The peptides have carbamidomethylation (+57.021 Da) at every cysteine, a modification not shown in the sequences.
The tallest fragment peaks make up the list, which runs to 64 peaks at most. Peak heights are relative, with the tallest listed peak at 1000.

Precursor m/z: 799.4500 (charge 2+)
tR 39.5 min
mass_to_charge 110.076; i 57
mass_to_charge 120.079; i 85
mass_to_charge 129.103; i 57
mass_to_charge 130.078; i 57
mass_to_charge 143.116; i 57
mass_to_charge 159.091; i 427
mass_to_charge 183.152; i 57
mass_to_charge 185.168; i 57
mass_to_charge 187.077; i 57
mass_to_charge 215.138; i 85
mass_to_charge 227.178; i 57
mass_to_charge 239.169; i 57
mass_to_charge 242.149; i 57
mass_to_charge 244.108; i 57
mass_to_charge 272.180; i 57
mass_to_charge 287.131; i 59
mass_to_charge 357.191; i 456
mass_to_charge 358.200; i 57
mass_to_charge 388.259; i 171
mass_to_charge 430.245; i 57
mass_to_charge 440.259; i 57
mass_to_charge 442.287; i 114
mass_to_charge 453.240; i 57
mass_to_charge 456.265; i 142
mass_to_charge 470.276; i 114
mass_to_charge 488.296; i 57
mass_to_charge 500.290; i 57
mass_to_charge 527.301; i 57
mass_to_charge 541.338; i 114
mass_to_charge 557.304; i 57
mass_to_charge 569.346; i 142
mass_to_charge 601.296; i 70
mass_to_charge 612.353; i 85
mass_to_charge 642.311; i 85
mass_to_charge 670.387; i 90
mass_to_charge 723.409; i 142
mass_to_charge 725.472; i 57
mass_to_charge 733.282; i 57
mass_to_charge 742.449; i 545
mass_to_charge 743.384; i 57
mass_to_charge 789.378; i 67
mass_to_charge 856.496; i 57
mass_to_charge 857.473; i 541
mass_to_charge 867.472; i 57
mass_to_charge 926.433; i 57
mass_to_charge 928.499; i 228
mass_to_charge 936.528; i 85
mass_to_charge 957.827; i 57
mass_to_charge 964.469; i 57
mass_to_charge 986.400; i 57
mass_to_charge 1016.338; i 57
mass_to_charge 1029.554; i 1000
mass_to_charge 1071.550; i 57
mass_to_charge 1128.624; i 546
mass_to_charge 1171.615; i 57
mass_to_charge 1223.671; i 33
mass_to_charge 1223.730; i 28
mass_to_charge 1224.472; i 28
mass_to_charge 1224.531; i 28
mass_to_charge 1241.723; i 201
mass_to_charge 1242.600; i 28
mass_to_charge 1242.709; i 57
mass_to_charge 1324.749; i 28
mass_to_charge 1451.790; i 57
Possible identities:
* LGWIVTADPSGILQK (99%)
Theoretical neutral mass: 1596.8875 Da | Precursor mass error: -1.3 ppm | Matched intensity: 67% | Bonds covered: 8 of 14 | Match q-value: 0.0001 | From protein: Aminotransferase (CEY00_Acc15040, A0A2R6QTN0) | Protein's organism: Actinidia chinensis | Precursor neutral mass: 1596.885 Da | Order taken from the database: L1-W3, P9-I12, L13-Q14
Peak annotations: {"y10": 1029.554, "y11": 1128.624, "y7": 742.449, "y8": 857.473, "b3": 357.191, "imm(W)": 159.091, "y9": 928.499, "y12": 1241.723, "y3": 388.259, "b5": 569.346, "b7-H2O": 723.409, "b4": 470.276, "y5-NH3": 541.338, "b6": 670.387, "y12-H2O^2+": 612.353, "y1-H2O": 129.103, "a2": 143.116, "int. LQ": 242.149, "int. GW": 244.108, "int. WIVT": 500.290, "b14": 1451.790}

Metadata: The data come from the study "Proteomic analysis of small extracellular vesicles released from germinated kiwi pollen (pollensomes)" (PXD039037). The analysed material came from Actinidia chinensis. The sample: material: extracellular vesicles from pollen; treatment: germinated pollen; medium: germination medium (10% sucrose, boric acid, calcium nitrate). Protease used: trypsin. Instrument = TripleTOF 6600.